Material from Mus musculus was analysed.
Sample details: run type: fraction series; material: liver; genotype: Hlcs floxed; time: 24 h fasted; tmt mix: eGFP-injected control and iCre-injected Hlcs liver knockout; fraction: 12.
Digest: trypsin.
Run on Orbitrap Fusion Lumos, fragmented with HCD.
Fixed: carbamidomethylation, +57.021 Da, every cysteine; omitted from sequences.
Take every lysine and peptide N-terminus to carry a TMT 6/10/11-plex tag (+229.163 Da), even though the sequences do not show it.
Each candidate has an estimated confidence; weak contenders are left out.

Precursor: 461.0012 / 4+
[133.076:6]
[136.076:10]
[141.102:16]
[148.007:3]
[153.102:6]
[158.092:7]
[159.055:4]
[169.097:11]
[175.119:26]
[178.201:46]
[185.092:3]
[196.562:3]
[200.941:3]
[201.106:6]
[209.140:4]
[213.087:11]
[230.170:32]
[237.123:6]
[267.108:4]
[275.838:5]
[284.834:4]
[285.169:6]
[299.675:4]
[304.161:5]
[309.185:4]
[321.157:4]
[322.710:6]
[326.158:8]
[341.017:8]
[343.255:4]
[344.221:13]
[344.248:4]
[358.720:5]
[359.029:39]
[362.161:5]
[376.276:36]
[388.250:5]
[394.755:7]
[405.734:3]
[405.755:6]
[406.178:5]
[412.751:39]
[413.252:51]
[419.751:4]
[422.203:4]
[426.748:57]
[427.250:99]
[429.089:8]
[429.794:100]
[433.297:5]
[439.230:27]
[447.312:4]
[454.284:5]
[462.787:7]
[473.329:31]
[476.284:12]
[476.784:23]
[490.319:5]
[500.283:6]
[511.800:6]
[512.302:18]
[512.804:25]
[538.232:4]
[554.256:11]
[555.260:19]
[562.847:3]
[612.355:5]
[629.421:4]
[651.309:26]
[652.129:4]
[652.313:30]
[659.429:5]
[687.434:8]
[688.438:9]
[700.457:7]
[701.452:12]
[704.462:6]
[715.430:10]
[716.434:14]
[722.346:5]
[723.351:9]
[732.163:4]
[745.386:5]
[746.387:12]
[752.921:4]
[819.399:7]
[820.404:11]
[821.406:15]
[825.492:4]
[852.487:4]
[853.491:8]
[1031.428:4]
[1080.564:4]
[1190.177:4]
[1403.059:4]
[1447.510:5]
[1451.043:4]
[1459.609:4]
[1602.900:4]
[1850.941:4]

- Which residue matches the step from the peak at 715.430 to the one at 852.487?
  A residue mass of 137.059, that of histidine (H), matches the observed gap of 137.057.

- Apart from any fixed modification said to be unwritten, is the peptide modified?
  The answer is no.

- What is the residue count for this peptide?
  Length: 14 residues.

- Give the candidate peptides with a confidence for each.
  RETVHVAPAPDTYR (confidence 99%)

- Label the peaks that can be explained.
  y1 = 175.119; y3 = 439.230; y4 = 554.256; y5 = 651.309; y5^2 = 326.158; y6 = 722.346; y7 = 819.399; b4 = 715.430; b5 = 852.487; b5^2 = 426.748; b5^3 = 284.834; b6^2 = 476.284; b7^2 = 511.800; y1-NH3 = 158.092; y2-NH3 = 321.157; y3-NH3 = 422.203; a4 = 687.434; imm. Y = 136.076; tag ion = 230.170

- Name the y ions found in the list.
  y1, y3, y4, y5, y6 and y7.